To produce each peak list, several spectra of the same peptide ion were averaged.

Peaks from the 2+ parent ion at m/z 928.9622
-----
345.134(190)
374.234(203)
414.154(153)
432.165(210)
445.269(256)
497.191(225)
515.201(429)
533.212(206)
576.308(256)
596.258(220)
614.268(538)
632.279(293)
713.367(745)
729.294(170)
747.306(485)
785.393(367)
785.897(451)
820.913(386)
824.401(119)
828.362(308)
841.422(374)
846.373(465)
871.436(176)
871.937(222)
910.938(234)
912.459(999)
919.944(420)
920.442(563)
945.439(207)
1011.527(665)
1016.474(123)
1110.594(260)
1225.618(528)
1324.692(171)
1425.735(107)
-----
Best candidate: DTAGSTVDVVAQHMANLK
P(correct): 99%
Alternatives: none
PTMs: none; Chemical formula: C77H129N23O28S; Theoretical neutral mass: 1855.9098 Da; Order not fixed by the main ion series: N16-K18
Interpreted peaks:
-----
345.134(190) <b4>
374.234(203) <y3>
414.154(153) <b5-H2O>
432.165(210) <b5>
445.269(256) <y4>
497.191(225) <?>
515.201(429) <b6-H2O>
533.212(206) <b6>
576.308(256) <y5>
596.258(220) <?>
614.268(538) <b7-H2O>
632.279(293) <b7>
713.367(745) <y6>
729.294(170) <b8-H2O>
747.306(485) <b8>
785.393(367) <y15(2+)>
785.897(451) <y15(2+) 13C>
820.913(386) <y16(2+)>
824.401(119) <y7-NH3>
828.362(308) <b9-H2O>
841.422(374) <y7>
846.373(465) <b9>
871.436(176) <y17(2+)>
871.937(222) <y17(2+) 13C>
910.938(234) <?>
912.459(999) <y8>
919.944(420) <precursor-H2O(2+)>
920.442(563) <precursor-NH3(2+)>
945.439(207) <b10>
1011.527(665) <y9>
1016.474(123) <b11>
1110.594(260) <y10>
1225.618(528) <y11>
1324.692(171) <y12>
1425.735(107) <y13>
-----

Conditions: The sample was obtained from Zea mays. Fragment ions were generated by CID.